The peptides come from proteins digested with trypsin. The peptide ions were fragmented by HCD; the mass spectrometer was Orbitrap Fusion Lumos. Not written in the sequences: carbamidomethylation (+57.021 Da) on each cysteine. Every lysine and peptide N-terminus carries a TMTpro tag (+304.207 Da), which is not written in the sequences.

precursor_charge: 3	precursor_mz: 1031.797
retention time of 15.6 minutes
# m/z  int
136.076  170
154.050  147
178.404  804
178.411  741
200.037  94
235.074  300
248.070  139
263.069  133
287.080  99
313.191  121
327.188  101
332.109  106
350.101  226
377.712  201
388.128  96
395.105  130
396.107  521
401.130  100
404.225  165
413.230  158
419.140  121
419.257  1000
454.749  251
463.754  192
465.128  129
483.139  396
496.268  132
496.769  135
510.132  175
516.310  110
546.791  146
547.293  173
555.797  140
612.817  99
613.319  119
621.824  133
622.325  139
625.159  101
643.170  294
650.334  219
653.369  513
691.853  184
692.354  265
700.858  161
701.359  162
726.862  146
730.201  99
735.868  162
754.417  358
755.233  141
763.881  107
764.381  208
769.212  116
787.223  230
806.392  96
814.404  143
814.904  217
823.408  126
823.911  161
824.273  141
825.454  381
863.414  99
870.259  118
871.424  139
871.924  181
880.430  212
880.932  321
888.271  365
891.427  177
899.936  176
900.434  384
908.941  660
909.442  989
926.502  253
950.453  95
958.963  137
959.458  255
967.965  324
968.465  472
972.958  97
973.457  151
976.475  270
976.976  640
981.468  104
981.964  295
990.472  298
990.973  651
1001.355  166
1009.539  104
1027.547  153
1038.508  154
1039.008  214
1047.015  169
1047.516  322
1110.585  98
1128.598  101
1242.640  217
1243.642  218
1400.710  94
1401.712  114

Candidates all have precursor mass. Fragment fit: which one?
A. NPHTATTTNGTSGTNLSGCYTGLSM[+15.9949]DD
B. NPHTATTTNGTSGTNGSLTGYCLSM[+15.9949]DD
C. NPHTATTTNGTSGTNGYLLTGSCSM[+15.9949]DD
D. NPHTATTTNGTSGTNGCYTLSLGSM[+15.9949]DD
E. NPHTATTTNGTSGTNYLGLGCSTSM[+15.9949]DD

Best fit: C
Ion matches (b and y): 21 for A, 22 for B, 29 for C, 22 for D and 24 for E.

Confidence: firm
Assigned peaks: 396.107 y3 | 483.139 y4 | 643.170 y5 | 730.201 y6 | 787.223 y7 | 888.271 y8 | 1001.355 y9 | 419.257 b1 | 516.310 b2 | 653.369 b3 | 327.188 b3^2+ | 754.417 b4 | 377.712 b4^2+ | 825.454 b5 | 413.230 b5^2+ | 926.502 b6 | 463.754 b6^2+ | 1027.547 b7 | 1128.598 b8 | 1242.640 b9 | 621.824 b9^2+ | 650.334 b10^2+ | 1400.710 b11 | 700.858 b11^2+ | 823.408 b14^2+ | 880.430 b15^2+ | 908.941 b16^2+ | 990.472 b17^2+ | 1047.015 b18^2+ | 332.109 y3-CH4SO | 419.140 y4-CH4SO | 465.128 y4-H2O | 625.159 y5-H2O | 769.212 y7-H2O | 824.273 y8-CH4SO | 870.259 y8-H2O | 404.225 b5-H2O^2+ | 454.749 b6-H2O^2+ | 1009.539 b7-H2O | 1110.585 b8-H2O | 555.797 b8-H2O^2+ | 612.817 b9-H2O^2+ | 691.853 b11-H2O^2+ | 763.881 b13-H2O^2+ | 814.404 b14-H2O^2+ | 871.424 b15-H2O^2+ | 871.924 b15-NH3^2+ | 899.936 b16-H2O^2+ | 900.434 b16-NH3^2+ | 981.468 b17-H2O^2+ | 981.964 b17-NH3^2+ | 1038.508 b18-NH3^2+ | 235.074 internal SM[+15.9949] | 248.070 internal SC | 263.069 internal M[+15.9949]D | 350.101 internal SM[+15.9949]D | 395.105 internal CSM[+15.9949] | 510.132 internal CSM[+15.9949]D | 136.076 Y immonium | 613.319 b9-H2O^2+ isotope | 622.325 b9^2+ isotope | 692.354 b11-H2O^2+ isotope | 701.359 b11^2+ isotope | 814.904 b14-H2O^2+ isotope | 823.911 b14^2+ isotope | 880.932 b15^2+ isotope | 909.442 b16^2+ isotope | 990.973 b17^2+ isotope | 1039.008 b18-NH3^2+ isotope | 1047.516 b18^2+ isotope | 1243.642 b9 isotope | 1401.712 b11 isotope